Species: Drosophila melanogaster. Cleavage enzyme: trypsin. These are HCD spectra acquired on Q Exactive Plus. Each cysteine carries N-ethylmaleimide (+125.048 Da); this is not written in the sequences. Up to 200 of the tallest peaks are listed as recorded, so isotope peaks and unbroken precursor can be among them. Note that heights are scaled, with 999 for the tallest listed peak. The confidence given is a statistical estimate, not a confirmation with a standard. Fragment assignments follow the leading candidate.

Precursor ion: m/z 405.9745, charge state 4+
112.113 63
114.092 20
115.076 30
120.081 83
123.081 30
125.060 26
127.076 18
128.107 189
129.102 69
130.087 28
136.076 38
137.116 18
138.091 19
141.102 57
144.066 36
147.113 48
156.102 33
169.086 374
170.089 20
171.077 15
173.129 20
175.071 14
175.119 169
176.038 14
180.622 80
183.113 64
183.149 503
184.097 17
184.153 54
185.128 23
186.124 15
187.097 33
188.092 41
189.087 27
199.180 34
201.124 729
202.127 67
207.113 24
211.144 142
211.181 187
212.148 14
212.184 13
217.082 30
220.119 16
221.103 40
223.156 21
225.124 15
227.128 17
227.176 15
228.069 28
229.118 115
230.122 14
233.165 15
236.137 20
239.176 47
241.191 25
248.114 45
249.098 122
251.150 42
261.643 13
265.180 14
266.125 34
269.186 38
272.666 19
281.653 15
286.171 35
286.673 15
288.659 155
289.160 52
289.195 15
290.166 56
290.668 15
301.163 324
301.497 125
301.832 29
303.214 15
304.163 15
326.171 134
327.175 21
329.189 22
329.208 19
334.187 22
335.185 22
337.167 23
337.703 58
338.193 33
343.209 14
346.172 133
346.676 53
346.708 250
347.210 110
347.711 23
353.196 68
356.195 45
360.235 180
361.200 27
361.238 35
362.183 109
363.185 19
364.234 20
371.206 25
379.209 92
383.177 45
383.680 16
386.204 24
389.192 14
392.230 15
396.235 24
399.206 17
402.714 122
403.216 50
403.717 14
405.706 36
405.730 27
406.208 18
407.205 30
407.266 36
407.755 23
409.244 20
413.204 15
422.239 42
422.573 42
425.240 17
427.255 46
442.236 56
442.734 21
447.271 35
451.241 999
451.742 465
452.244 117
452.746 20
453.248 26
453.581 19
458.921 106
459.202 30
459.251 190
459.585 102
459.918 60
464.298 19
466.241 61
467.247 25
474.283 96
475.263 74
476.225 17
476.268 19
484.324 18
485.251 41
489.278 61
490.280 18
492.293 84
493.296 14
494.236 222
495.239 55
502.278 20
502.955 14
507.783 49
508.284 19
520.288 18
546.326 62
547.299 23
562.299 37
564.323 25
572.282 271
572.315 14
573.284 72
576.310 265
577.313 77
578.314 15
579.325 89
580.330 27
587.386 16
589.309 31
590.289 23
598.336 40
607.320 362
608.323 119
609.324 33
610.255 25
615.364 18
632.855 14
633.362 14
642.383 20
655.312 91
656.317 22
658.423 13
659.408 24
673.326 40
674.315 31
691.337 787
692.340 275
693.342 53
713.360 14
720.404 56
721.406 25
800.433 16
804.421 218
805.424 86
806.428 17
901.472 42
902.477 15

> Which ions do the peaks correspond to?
{"175.119": "y1 +R", "303.214": "y2 +K", "360.235": "y3 +G", "180.622": "y3++", "489.278": "y4 +E", "576.310": "y5 +S", "288.659": "y5++", "691.337": "y6 +D", "346.172": "y6++", "804.421": "y7 +I", "402.714": "y7++", "901.472": "y8 +P", "451.241": "y8++", "301.163": "y8+++", "507.783": "y9++ +L", "564.323": "y10++ +L", "632.855": "y11++ +H", "422.239": "y11+++", "229.118": "b2 +DL", "494.236": "b4 +QH", "607.320": "b5 +L", "304.163": "b5++", "720.404": "b6 +L", "343.209": "y3-NH3", "236.137": "y4-H2O++", "673.326": "y6-H2O", "674.315": "y6-NH3", "337.167": "y6-H2O++", "442.236": "y8-H2O++", "476.225": "b4-H2O", "589.309": "b5-H2O", "590.289": "b5-NH3", "800.433": "b7-NH3", "201.124": "a2", "466.241": "a4", "579.325": "a5", "183.149": "int(LP-CO)", "186.124": "int(GK)", "189.087": "int(SE-CO)", "199.180": "int(LL-CO)", "211.144": "int(LP)", "217.082": "int(SE)", "223.156": "int(HL-CO)", "227.176": "int(LL)", "251.150": "int(HL)", "266.125": "int(QH)", "326.171": "int(PID)", "364.234": "int(HLL)", "379.209": "int(LQH)", "413.204": "int(PIDS)", "492.293": "int(LQHL)", "184.153": "int(LP-CO) isotope", "202.127": "a2 isotope", "212.148": "int(LP) isotope", "230.122": "b2 isotope", "289.160": "y5++ isotope", "301.497": "y8+++ isotope", "301.832": "y8+++ 2nd isotope", "327.175": "int(PID) isotope", "346.676": "y6++ isotope", "361.238": "y3 isotope", "403.216": "y7++ isotope", "403.717": "y7++ 2nd isotope", "422.573": "y11+++ isotope", "442.734": "y8-H2O++ isotope", "451.742": "y8++ isotope", "452.244": "y8++ 2nd isotope", "452.746": "y8++ 3rd isotope", "467.247": "a4 isotope", "490.280": "y4 isotope", "493.296": "int(LQHL) isotope", "495.239": "b4 isotope", "508.284": "y9++ isotope", "577.313": "y5 isotope", "578.314": "y5 2nd isotope", "580.330": "a5 isotope", "608.323": "b5 isotope", "609.324": "b5 2nd isotope", "633.362": "y11++ isotope", "692.340": "y6 isotope", "693.342": "y6 2nd isotope", "721.406": "b6 isotope", "805.424": "y7 isotope", "806.428": "y7 2nd isotope", "902.477": "y8 isotope"}

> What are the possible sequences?
DLQHLLPIDSEGKR
Chance of being right: 0.99

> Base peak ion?
m/z 451.241 = y8++; the last 8 residues (PIDSEGKR), charge 2+.

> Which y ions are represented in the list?
y1, y2, y3, y4, y5, y6, y7, y8, y9, y10 and y11.

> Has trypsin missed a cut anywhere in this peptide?
1, located after K13.

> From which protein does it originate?
SD23213p (Fim-RD, D0IQI3), residues 145 to 158; the same sequence is also encoded elsewhere (other genes: 2).